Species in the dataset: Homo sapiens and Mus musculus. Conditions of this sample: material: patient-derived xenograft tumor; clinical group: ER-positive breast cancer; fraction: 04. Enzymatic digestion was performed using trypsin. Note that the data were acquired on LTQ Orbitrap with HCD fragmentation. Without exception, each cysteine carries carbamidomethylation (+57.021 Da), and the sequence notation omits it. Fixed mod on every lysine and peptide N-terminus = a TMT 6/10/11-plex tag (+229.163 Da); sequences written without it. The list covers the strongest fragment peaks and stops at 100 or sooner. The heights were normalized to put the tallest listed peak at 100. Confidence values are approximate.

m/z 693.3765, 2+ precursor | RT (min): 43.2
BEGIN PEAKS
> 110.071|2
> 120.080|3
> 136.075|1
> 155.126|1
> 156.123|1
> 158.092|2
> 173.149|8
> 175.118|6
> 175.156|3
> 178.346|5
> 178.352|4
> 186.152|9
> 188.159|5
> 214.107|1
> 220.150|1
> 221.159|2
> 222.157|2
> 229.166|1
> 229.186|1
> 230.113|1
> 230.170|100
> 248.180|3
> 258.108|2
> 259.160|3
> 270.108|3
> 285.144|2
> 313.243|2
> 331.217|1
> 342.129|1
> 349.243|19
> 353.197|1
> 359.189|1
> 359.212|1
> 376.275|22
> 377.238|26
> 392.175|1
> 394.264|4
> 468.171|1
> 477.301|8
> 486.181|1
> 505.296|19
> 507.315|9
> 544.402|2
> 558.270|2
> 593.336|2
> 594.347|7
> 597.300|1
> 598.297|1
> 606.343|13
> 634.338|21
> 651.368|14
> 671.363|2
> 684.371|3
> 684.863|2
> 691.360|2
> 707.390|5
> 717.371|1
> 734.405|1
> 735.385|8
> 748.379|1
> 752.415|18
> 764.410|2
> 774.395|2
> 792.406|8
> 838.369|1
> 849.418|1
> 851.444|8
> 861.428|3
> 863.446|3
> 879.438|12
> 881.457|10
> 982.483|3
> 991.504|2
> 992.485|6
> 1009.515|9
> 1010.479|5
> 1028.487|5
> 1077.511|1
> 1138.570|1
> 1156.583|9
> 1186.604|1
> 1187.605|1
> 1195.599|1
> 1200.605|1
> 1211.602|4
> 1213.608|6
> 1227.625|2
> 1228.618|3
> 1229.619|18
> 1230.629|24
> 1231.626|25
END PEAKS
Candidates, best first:
* FQETGSMK (0.99)
Chemical formula: C55[13C]8H102N12[15N]2O18S; Mass error: -3.0 ppm; Share of listed intensity explained: 64%; Bond coverage: 7 of 7; Species: Homo sapiens; Stretches of unproven order: none
Marked peaks:
- 120.080: F immonium
- 230.113: int QE-CO
- 230.170: intact tag
- 258.108: int QE
- 349.243: a(1)
- 376.275: y(1)
- 377.238: b(1)
- 477.301: a(2)
- 505.296: b(2)
- 507.315: y(2)
- 594.347: y(3)
- 606.343: a(3)
- 634.338: b(3)
- 651.368: y(4)
- 684.371: parent-H2O++
- 684.863: parent-NH3++
- 707.390: a(4)
- 717.371: b(4)-H2O
- 734.405: y(5)-H2O
- 735.385: b(4)
- 752.415: y(5)
- 764.410: a(5)
- 774.395: b(5)-H2O
- 792.406: b(5)
- 851.444: a(6)
- 861.428: b(6)-H2O
- 863.446: y(6)-H2O
- 879.438: b(6)
- 881.457: y(6)
- 982.483: a(7)
- 991.504: y(7)-H2O
- 1009.515: y(7)
- 1010.479: b(7)